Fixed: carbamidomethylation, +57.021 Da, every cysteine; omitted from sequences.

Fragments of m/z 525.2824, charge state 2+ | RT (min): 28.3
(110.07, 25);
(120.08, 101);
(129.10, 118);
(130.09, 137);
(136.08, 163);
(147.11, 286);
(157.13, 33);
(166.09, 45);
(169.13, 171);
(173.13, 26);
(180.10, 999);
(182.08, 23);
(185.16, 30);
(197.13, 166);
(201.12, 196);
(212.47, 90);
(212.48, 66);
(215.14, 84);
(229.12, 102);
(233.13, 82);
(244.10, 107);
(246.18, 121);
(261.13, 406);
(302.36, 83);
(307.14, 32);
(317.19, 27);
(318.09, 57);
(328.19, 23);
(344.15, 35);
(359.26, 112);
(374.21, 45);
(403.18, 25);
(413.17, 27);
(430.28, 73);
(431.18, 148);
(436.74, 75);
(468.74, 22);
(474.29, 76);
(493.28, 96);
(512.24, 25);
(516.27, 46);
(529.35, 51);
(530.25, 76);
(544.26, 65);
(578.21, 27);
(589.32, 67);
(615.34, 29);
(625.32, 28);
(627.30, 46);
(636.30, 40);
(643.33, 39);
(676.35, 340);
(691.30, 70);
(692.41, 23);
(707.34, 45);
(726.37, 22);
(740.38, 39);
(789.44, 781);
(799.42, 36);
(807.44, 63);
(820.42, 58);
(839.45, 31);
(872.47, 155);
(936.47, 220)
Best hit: IM[+15.9949]LSDDLVK, probability 99%
Modified residues: oxidation on M2; Theoretical neutral mass: 1048.5474 Da; Matched intensity: 59%; Bond coverage: 8 of 8; Neutral mass: 1048.550 Da; Residues the ladder does not order: none
Assignments:
129.10 → y1-H2O
130.09 → y1-NH3
147.11 → y1
173.13 → internal-LS-CO
197.13 → b2-CH4SO
201.12 → internal-LS
229.12 → internal-DL
233.13 → a2
246.18 → y2
261.13 → b2
318.09 → internal-SDD
328.19 → internal-DLV
344.15 → internal-DDL
359.26 → y3
374.21 → b3
431.18 → internal-LSDD
436.74 → y8-CH4SO^2
468.74 → y8^2
474.29 → y4
493.28 → p-CH4SO^2
589.32 → y5
627.30 → b6-CH4SO
676.35 → y6
691.30 → b6
740.38 → b7-CH4SO
789.44 → y7
839.45 → b8-CH4SO
872.47 → y8-CH4SO
936.47 → y8

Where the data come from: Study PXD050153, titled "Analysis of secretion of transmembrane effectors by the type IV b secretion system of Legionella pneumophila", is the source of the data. Sampled organism(s): Legionella pneumophila. The sample was digested using trypsin. Tandem mass spectra were obtained on Q Exactive by means of HCD fragmentation.